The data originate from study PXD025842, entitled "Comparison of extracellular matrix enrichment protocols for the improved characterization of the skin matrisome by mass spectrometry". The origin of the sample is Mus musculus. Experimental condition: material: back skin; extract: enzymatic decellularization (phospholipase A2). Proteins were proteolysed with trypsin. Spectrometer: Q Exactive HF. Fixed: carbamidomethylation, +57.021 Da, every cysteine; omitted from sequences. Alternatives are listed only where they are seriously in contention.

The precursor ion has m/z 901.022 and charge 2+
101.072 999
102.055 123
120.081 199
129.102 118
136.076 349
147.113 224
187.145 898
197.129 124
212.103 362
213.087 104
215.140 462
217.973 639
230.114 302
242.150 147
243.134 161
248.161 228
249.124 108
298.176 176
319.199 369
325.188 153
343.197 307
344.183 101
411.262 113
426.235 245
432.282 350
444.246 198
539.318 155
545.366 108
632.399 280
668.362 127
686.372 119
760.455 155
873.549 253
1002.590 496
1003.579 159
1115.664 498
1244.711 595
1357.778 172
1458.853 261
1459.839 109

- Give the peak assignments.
  101.07 imm(Q) | 102.06 imm(E) | 129.10 y1-H2O | 147.11 y1 | 187.15 a2 | 197.13 b2-H2O | 212.10 int. QT-H2O | 215.14 b2 | 230.11 int. QT | 242.15 int. LQ | 243.13 int. LE | 248.16 y2 | 319.20 y3 | 325.19 b3-H2O | 343.20 b3 | 344.18 int. TLE | 426.24 b4-H2O | 432.28 y4 | 444.25 b4 | 539.32 b5-H2O | 545.37 y5 | 632.40 y6 | 668.36 b6-H2O | 686.37 b6 | 760.46 y7 | 873.55 y8 | 1002.59 y9 | 1115.66 y10 | 1244.71 y11 | 1458.85 y13

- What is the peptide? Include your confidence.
  TLQTLEIELQSLLATK 99%